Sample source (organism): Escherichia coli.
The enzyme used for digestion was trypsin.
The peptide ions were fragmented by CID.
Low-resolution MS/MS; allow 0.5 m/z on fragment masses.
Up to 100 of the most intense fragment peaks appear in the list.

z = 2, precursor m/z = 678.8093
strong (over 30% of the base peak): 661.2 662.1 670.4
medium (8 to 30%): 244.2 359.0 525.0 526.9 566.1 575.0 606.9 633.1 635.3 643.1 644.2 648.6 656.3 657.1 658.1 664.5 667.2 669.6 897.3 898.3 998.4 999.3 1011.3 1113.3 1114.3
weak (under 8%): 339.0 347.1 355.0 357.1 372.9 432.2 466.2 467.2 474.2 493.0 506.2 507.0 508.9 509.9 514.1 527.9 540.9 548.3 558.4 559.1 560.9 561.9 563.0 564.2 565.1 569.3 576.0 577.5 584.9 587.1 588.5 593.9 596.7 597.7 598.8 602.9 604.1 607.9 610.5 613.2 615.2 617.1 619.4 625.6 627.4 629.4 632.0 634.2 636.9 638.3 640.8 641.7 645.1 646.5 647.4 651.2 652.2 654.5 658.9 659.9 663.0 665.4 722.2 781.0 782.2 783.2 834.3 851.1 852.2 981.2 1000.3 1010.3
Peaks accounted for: 244.2 -> y2 | 359.0 -> y3 | 506.2 -> y4 | 635.3 -> y5 | 782.2 -> y6 | 897.3 -> y7 | 1010.3 -> y8 | 606.9 -> y9^2 | 347.1 -> b3 | 575.0 -> b5 | 722.2 -> b6 | 998.4 -> b8 | 1113.3 -> b9 | 669.6 -> precursor-H2O^2 | 783.2 -> y6 isotope | 898.3 -> y7 isotope | 999.3 -> b8 isotope
Matches:
1. GSW(+15.99)LDFEFDPK, 75%
2. anything else, 25%
Observed mass: 1355.604 Da